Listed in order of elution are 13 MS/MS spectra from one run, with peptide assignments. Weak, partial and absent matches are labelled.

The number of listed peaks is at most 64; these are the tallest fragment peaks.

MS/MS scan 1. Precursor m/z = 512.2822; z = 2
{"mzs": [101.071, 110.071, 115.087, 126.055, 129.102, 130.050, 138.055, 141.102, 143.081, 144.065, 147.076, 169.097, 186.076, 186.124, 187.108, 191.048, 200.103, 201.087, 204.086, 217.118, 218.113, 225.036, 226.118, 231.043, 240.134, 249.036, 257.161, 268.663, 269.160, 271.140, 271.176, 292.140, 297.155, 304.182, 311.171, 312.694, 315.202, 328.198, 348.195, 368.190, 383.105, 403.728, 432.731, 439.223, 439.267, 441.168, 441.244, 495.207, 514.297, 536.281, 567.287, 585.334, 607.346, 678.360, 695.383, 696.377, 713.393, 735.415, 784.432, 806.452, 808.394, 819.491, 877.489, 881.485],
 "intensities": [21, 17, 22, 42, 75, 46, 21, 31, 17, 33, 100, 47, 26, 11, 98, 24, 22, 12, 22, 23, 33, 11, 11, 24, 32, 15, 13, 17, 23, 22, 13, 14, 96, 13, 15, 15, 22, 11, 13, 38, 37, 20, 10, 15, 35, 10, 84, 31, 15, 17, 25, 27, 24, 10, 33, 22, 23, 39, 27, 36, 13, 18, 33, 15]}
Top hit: AAPAQAAQKPA
P(correct): 99%
Labelled peaks: 187.108 (y2) | 315.202 (y3) | 514.297 (y5) | 585.334 (y6) | 713.393 (y7) | 784.432 (y8) | 881.485 (y9) | 441.244 (y9^2) | 143.081 (b2) | 240.134 (b3) | 311.171 (b4) | 169.097 (y2-H2O) | 432.731 (y9-NH3^2) | 115.087 (a2) | 271.140 (AQA internal) | 297.155 (PAQ internal) | 328.198 (AQK internal) | 368.190 (APAQ internal) | 567.287 (PAQAAQ internal) | 101.071 (imm Q)

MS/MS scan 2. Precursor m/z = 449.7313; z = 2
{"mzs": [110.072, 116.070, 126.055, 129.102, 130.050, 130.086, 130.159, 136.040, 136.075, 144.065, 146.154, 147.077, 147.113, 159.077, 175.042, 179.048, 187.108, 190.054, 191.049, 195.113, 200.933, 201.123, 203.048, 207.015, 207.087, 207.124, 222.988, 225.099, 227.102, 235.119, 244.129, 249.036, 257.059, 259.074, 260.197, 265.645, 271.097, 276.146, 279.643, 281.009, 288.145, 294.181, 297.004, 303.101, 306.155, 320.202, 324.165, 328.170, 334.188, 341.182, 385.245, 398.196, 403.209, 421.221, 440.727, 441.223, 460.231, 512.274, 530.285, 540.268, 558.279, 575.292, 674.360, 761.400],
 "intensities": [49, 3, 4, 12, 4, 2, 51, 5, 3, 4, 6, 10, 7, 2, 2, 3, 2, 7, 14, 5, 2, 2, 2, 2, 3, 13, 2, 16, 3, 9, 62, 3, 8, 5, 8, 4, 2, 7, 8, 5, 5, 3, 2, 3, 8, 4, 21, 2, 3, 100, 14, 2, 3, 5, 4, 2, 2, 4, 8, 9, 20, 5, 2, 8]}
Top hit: HSVPHPPQ
P(correct): 95%
Labelled peaks: 147.077 (y1) | 244.129 (y2) | 341.182 (y3) | 575.292 (y5) | 288.145 (y5^2) | 674.360 (y6) | 761.400 (y7) | 225.099 (b2) | 324.165 (b3) | 421.221 (b4) | 558.279 (b5) | 279.643 (b5^2) | 328.170 (b6^2) | 130.050 (y1-NH3) | 227.102 (y2-NH3) | 460.231 (y4-H2O) | 207.087 (b2-H2O) | 306.155 (b3-H2O) | 403.209 (b4-H2O) | 540.268 (b5-H2O) | 530.285 (a5) | 440.727 (prec-H2O^2) | 441.223 (prec-NH3^2) | 187.108 (SV internal) | 195.113 (PP internal) | 207.124 (PH-CO internal) | 235.119 (PH internal) | 334.188 (VPH internal) | 110.072 (imm H)

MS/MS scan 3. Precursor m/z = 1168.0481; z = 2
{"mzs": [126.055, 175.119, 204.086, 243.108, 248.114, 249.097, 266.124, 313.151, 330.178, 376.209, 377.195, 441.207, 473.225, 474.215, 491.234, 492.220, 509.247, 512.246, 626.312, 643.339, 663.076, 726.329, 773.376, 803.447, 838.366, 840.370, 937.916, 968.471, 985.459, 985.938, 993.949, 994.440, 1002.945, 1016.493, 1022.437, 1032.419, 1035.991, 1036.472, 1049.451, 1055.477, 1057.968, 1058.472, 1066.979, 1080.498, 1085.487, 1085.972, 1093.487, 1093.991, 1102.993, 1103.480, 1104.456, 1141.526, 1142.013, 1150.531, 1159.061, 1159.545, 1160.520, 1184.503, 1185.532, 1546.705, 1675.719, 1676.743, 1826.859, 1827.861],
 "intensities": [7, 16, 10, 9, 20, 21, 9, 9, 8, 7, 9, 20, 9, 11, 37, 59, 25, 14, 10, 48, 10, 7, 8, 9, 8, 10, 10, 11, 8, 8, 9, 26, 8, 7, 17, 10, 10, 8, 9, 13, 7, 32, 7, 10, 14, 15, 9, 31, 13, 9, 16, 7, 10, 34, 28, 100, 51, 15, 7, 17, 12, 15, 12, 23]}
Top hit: QHKDPHNKSSTTSDEPTNQAL
P(correct): 90%
Labelled peaks: 643.339 (y6) | 1826.859 (y17) | 266.124 (b2) | 509.247 (b4) | 1159.545 (b10) | 1002.945 (b18^2) | 1066.979 (b19^2) | 626.312 (y6-NH3) | 1058.472 (y10-NH3) | 248.114 (b2-H2O) | 249.097 (b2-NH3) | 376.209 (b3-H2O) | 377.195 (b3-NH3) | 491.234 (b4-H2O) | 492.220 (b4-NH3) | 726.329 (b6-NH3) | 840.370 (b7-NH3) | 968.471 (b8-NH3) | 1546.705 (b14-NH3) | 1675.719 (b15-NH3) | 838.366 (b15-NH3^2) | 993.949 (b18-H2O^2) | 994.440 (b18-NH3^2) | 1057.968 (b19-H2O^2) | 1093.487 (b20-H2O^2) | 1093.991 (b20-NH3^2) | 1159.061 (prec-H2O^2) | 243.108 (NQ internal) | 313.151 (PTN internal) | 330.178 (NKS internal) | 441.207 (PTNQ internal) | 512.246 (PTNQA internal) | 1827.861 (y17 M+1)

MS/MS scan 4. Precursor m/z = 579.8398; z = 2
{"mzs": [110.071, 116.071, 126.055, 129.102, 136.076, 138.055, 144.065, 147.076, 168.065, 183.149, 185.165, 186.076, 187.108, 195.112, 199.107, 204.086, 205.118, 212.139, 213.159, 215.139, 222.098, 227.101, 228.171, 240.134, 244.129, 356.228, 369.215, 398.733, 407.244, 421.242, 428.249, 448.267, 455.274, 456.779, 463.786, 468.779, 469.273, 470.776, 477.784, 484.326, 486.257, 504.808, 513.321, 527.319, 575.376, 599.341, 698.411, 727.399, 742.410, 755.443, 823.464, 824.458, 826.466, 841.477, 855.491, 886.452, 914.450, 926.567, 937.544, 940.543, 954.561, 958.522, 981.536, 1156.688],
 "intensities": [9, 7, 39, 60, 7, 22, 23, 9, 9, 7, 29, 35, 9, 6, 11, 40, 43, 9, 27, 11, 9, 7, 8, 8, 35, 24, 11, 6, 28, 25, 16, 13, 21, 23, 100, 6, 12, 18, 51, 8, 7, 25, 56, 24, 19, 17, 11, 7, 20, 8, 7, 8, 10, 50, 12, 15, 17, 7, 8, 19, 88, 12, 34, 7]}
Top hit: KVQKEEVLVS
P(correct): 98%
Labelled peaks: 205.118 (y2) | 228.171 (b2) | 356.228 (b3) | 484.326 (b4) | 742.410 (b6) | 841.477 (b7) | 421.242 (b7^2) | 954.561 (b8) | 477.784 (b8^2) | 527.319 (b9^2) | 187.108 (y2-H2O) | 823.464 (b7-H2O) | 824.458 (b7-NH3) | 468.779 (b8-H2O^2) | 469.273 (b8-NH3^2) | 926.567 (a8) | 486.257 (KEEV internal)

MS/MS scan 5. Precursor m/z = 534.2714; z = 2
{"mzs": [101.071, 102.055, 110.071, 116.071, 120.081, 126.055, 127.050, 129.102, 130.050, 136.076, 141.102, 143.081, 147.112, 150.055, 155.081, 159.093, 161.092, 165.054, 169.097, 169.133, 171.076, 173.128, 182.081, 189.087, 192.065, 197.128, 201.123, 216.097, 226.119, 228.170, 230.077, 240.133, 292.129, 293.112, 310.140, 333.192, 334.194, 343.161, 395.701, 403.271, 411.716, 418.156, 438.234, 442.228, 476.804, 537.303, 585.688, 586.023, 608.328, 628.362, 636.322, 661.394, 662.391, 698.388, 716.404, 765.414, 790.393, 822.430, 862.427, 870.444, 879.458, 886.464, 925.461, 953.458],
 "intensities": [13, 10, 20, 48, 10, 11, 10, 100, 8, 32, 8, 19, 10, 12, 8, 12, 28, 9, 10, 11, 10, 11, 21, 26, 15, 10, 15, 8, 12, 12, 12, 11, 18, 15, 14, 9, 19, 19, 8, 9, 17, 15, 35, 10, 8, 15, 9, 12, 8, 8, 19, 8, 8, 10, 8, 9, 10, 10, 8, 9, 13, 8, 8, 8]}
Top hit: STNDLVKQY
P(correct): 99%
Labelled peaks: 182.081 (y1) | 310.140 (y2) | 438.234 (y3) | 537.303 (y4) | 765.414 (y6) | 879.458 (y7) | 189.087 (b2) | 418.156 (b4) | 886.464 (b8) | 292.129 (y2-H2O) | 293.112 (y2-NH3) | 862.427 (y7-NH3) | 171.076 (b2-H2O) | 161.092 (a2) | 343.161 (NDL internal) | 442.228 (NDLV internal) | 101.071 (imm Q) | 136.076 (imm Y)

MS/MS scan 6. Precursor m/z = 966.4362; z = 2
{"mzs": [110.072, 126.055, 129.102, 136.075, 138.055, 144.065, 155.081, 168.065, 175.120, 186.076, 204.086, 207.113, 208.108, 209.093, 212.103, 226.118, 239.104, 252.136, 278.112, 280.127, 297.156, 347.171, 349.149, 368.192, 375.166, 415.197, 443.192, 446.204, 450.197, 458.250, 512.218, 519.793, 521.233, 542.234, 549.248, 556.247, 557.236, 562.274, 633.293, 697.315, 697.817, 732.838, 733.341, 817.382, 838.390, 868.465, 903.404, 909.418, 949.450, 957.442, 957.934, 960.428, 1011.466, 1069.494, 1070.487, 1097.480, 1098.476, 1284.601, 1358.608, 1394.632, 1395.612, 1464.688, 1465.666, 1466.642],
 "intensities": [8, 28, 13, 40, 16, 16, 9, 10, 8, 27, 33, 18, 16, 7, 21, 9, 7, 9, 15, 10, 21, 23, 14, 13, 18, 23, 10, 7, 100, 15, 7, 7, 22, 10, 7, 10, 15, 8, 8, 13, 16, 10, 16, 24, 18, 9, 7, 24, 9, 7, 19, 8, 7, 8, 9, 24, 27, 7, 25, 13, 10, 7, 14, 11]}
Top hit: QPAYNPSYGHPAQAPGGYG
P(correct): 90%
Labelled peaks: 239.104 (y2) | 450.197 (y5) | 521.233 (y6) | 817.382 (y9) | 1011.466 (y11) | 1358.608 (y14) | 226.118 (b2) | 297.156 (b3) | 278.112 (y3-H2O) | 208.108 (b2-H2O) | 209.093 (b2-NH3) | 280.127 (b3-NH3) | 443.192 (b4-NH3) | 556.247 (b5-H2O) | 557.236 (b5-NH3) | 903.404 (b8-H2O) | 960.428 (b9-H2O) | 1097.480 (b10-H2O) | 549.248 (b10-H2O^2) | 633.293 (b12-H2O^2) | 697.315 (b13-H2O^2) | 697.817 (b13-NH3^2) | 732.838 (b14-H2O^2) | 838.390 (b17-H2O^2) | 957.442 (prec-H2O^2) | 957.934 (prec-NH3^2) | 155.081 (PG internal) | 212.103 (NP internal) | 349.149 (AYN internal) | 368.192 (PAQA internal) | 375.166 (YNP internal) | 446.204 (PAYN internal) | 542.234 (PSYGH internal) | 110.072 (imm H) | 136.075 (imm Y) | 733.341 (b14-H2O^2 M+1) | 1098.476 (b10-H2O M+1)

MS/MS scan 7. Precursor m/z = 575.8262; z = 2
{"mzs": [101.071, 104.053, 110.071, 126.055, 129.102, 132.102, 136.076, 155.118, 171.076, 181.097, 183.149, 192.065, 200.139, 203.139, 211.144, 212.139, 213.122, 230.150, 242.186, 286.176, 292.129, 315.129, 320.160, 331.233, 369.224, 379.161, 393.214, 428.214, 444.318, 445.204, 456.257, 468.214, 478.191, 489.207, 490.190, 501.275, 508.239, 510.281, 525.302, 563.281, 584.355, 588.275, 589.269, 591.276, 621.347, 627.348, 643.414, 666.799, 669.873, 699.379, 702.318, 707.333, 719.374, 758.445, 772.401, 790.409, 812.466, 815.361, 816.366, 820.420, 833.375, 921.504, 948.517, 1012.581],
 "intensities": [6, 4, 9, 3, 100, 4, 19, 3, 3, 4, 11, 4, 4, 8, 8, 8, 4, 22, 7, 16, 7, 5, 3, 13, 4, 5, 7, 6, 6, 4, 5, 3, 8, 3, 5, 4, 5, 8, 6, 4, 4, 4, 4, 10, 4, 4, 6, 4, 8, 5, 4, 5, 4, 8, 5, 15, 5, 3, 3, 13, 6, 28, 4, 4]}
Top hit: TKYDAQLKAL
P(correct): 99%
Labelled peaks: 132.102 (y1) | 203.139 (y2) | 331.233 (y3) | 444.318 (y4) | 643.414 (y6) | 758.445 (y7) | 921.504 (y8) | 525.302 (y9^2) | 230.150 (b2) | 393.214 (b3) | 508.239 (b4) | 707.333 (b6) | 820.420 (b7) | 948.517 (b8) | 510.281 (b9^2) | 212.139 (b2-H2O) | 213.122 (b2-NH3) | 501.275 (b9-H2O^2) | 315.129 (DAQ internal) | 428.214 (DAQL internal) | 478.191 (YDAQ internal) | 101.071 (imm Q) | 136.076 (imm Y)

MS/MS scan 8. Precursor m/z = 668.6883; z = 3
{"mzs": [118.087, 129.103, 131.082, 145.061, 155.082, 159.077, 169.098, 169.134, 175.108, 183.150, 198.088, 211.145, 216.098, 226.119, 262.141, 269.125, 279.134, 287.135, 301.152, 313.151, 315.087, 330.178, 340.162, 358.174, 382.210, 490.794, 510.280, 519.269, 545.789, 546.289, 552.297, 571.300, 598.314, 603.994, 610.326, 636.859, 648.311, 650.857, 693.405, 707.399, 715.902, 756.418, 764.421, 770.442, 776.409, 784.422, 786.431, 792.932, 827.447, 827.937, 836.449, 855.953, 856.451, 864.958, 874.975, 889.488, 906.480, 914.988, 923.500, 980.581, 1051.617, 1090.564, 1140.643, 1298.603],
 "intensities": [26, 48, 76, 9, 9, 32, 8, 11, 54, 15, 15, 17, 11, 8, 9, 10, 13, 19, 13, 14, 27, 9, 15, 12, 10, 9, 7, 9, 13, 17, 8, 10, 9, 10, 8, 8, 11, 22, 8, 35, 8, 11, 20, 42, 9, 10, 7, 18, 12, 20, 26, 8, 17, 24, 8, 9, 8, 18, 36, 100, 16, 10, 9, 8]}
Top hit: SAPGLNHEKKDAPLLNGSGV
P(correct): 99%
Labelled peaks: 118.087 (y1) | 175.108 (y2) | 262.141 (y3) | 546.289 (y6) | 756.418 (y8) | 874.975 (y17^2) | 923.500 (y18^2) | 159.077 (b2) | 313.151 (b4) | 786.431 (b15^2) | 301.152 (y4-H2O) | 914.988 (y18-NH3^2) | 906.480 (b18-H2O^2) | 131.082 (a2) | 226.119 (APG internal) | 382.210 (PGLN internal) | 519.269 (PGLNH internal) | 648.311 (PGLNHE internal)

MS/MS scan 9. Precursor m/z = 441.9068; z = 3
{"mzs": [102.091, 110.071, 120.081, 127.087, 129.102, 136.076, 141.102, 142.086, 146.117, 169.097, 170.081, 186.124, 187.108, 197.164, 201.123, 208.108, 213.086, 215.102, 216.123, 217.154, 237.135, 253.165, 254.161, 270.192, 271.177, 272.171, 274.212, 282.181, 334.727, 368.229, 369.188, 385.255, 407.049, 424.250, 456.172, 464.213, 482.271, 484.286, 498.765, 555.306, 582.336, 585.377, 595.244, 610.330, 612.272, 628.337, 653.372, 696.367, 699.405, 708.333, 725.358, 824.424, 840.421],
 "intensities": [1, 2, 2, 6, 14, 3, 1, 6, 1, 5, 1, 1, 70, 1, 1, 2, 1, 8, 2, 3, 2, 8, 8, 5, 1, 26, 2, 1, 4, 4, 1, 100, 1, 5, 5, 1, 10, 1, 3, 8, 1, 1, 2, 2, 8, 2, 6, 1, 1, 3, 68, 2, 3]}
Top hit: DVLRPDQDPRI
P(correct): 98%
Labelled peaks: 385.255 (y3) | 628.337 (y5) | 840.421 (y7) | 498.765 (y8^2) | 555.306 (y9^2) | 215.102 (b2) | 484.286 (b4) | 696.367 (b6) | 824.424 (b7) | 270.192 (y2-H2O) | 271.177 (y2-NH3) | 368.229 (y3-NH3) | 482.271 (y4-H2O) | 610.330 (y5-H2O) | 725.358 (y6-H2O) | 187.108 (a2) | 213.086 (PD internal) | 254.161 (RP internal) | 369.188 (RPD internal) | 456.172 (PDQD internal)

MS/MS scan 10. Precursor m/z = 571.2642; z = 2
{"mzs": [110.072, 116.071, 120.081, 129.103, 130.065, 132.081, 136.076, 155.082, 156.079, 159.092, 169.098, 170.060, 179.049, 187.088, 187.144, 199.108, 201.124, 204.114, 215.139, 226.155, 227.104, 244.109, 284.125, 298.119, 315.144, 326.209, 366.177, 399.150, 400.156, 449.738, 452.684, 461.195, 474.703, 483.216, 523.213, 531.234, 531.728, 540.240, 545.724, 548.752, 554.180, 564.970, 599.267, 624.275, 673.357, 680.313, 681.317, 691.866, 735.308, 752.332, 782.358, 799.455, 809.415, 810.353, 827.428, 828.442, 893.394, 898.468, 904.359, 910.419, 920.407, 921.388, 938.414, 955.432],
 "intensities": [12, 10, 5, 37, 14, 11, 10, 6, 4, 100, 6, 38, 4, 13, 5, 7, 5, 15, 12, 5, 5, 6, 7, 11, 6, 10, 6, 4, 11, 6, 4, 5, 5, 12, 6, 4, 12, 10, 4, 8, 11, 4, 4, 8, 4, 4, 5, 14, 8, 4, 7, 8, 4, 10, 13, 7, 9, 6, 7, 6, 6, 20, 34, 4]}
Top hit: WQDLHSNGW-[Amidated]
P(correct): 80%
Labelled peaks: 204.114 (y1) | 599.267 (y5) | 955.432 (y8) | 315.144 (b2) | 680.313 (b5) | 938.414 (b8) | 810.353 (y7-NH3) | 298.119 (b2-NH3) | 920.407 (b8-H2O) | 921.388 (b8-NH3) | 461.195 (b8-NH3^2) | 910.419 (a8) | 366.177 (DLH internal) | 110.072 (imm H) | 159.092 (imm W)

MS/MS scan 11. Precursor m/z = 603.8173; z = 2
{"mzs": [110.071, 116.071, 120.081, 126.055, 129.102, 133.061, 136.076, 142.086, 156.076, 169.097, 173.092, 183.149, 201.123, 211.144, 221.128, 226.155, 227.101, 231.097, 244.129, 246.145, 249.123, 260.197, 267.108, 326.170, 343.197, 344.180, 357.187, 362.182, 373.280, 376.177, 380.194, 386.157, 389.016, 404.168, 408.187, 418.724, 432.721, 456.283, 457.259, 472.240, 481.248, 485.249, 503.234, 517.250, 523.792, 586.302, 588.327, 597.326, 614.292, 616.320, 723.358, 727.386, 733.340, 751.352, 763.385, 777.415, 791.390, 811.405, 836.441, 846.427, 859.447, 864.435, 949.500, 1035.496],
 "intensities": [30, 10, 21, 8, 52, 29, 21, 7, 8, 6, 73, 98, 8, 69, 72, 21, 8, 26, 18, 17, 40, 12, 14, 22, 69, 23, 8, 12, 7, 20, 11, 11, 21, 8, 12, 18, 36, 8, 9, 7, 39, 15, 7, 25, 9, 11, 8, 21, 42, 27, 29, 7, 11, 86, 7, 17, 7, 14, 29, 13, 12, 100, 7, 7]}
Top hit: TFVHEHLPIN
P(correct): 99%
Labelled peaks: 133.061 (y1) | 246.145 (y2) | 343.197 (y3) | 456.283 (y4) | 859.447 (y7) | 249.123 (b2) | 485.249 (b4) | 614.292 (b5) | 751.352 (b6) | 376.177 (b6^2) | 864.435 (b7) | 432.721 (b7^2) | 481.248 (b8^2) | 326.170 (y3-NH3) | 733.340 (b6-H2O) | 846.427 (b7-H2O) | 472.240 (b8-H2O^2) | 221.128 (a2) | 586.302 (a5) | 723.358 (a6) | 836.441 (a7) | 183.149 (LP-CO internal) | 211.144 (LP internal) | 267.108 (HE internal) | 362.182 (EHL-H2O internal) | 380.194 (EHL internal) | 386.157 (HEH-H2O internal) | 404.168 (HEH internal) | 503.234 (VHEH internal) | 517.250 (HEHL internal) | 110.071 (imm H) | 120.081 (imm F)

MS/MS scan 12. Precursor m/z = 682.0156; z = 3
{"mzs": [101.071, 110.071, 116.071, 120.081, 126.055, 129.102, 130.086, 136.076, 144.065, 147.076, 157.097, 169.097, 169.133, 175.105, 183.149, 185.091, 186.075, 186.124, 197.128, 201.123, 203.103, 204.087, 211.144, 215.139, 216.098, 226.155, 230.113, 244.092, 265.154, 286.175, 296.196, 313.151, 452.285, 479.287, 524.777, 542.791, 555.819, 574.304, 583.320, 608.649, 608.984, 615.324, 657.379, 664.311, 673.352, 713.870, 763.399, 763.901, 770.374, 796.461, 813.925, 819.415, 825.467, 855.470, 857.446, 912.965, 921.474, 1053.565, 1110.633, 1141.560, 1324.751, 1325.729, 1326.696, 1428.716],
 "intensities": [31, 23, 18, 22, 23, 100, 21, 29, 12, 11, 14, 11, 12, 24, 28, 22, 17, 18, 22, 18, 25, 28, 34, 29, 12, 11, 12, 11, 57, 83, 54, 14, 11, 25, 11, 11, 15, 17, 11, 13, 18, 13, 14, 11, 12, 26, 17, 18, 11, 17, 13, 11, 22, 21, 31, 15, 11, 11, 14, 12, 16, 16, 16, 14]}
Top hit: TTQSTVSNDPIKDWGKPLG
P(correct): 90%
Labelled peaks: 286.175 (y3) | 657.379 (y6) | 1110.633 (y10) | 555.819 (y10^2) | 713.870 (y13^2) | 763.399 (y14^2) | 813.925 (y15^2) | 857.446 (y16^2) | 921.474 (y17^2) | 203.103 (b2) | 912.965 (y17-NH3^2) | 185.091 (b2-H2O) | 313.151 (b3-H2O) | 175.105 (a2) | 101.071 (imm Q) | 763.901 (y14^2 M+1)

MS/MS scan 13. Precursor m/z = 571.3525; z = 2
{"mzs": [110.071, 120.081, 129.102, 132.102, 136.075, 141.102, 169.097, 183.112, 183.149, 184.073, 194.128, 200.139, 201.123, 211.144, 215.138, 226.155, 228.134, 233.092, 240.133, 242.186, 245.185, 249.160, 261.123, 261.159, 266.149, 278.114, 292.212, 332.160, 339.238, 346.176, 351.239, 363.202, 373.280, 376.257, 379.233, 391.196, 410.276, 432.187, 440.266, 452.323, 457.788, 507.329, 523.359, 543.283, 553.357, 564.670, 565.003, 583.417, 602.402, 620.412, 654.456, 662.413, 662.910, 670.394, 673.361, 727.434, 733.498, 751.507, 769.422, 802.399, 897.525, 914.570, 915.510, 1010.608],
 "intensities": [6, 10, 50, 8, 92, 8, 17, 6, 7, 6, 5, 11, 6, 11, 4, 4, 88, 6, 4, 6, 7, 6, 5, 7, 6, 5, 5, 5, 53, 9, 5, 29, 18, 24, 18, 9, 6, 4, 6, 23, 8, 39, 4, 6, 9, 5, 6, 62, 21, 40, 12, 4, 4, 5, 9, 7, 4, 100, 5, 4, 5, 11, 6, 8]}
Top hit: GGLYPAPLKIL
P(correct): 98%
Labelled peaks: 132.102 (y1) | 245.185 (y2) | 373.280 (y3) | 583.417 (y5) | 292.212 (y5^2) | 654.456 (y6) | 751.507 (y7) | 376.257 (y7^2) | 914.570 (y8) | 457.788 (y8^2) | 228.134 (b3) | 391.196 (b4) | 769.422 (b8) | 897.525 (b9) | 1010.608 (b10) | 200.139 (a3) | 363.202 (a4) | 141.102 (PA-CO internal) | 169.097 (PA internal) | 183.149 (PL-CO internal) | 211.144 (PL internal) | 242.186 (LK internal) | 261.123 (YP internal) | 266.149 (PAP internal) | 332.160 (YPA internal) | 339.238 (PLK internal) | 379.233 (PAPL internal) | 410.276 (APLK internal) | 452.323 (PLKI internal) | 507.329 (PAPLK internal) | 620.412 (PAPLKI internal) | 136.075 (imm Y)

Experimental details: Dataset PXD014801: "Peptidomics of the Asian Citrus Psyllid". Source species: Diaphorina citri. Take into account that no protease digestion was applied to these peptides. Tandem mass spectra were obtained on Orbitrap Fusion Lumos.